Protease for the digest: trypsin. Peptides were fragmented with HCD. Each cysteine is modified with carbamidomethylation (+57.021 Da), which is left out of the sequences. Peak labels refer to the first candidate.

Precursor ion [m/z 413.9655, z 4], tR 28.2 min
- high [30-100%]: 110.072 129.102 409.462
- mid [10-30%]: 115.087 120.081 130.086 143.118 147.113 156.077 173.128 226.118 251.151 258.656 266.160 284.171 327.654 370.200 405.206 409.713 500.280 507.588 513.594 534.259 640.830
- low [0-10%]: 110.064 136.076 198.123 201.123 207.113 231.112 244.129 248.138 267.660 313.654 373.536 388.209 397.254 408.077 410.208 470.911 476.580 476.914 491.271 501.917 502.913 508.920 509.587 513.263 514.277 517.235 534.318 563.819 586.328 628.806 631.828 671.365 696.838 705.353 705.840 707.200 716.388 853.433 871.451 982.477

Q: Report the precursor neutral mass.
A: Mass (neutral) 1651.833 Da, computed as (m/z − 1.00728) × 4.

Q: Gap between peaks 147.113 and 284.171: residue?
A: The match is histidine (H): gap 137.058, residue mass 137.059.

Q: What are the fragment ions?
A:
imm. H	110.07
imm. F	120.08
y1-H2O	129.10
y1-NH3	130.09
y1	147.11
internal-SI-CO	173.13
a2	198.12
internal-SI	201.12
b2	226.12
internal-HL	251.15
y2-H2O	266.16
y4^2	267.66
y2	284.17
b6^2	327.65
internal-HHL	388.21
y3	397.25
precursor-H2O^4	409.46
precursor-NH3^4	409.71
y12^3	476.58
y12^3 M+1	476.91
y8-H2O^2	491.27
y8^2	500.28
b13^3	502.91
b5	517.24
y4	534.32
b11^2	628.81
y11-H2O^2	631.83
y11^2	640.83
y5	671.37
y12-H2O^2	705.35
b9	982.48

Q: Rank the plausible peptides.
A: PQFSGHSIQHHLHK [firm, 99%]

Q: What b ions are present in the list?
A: b2, b5, b6, b9, b11 and b13.

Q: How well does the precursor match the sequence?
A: The calculated m/z is 413.9656, so the error is -0.2 ppm.

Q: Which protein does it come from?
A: Electron transfer flavoprotein beta subunit lysine methyltransferase (ETFBKMT, Q8IXQ9), residues 222 to 235.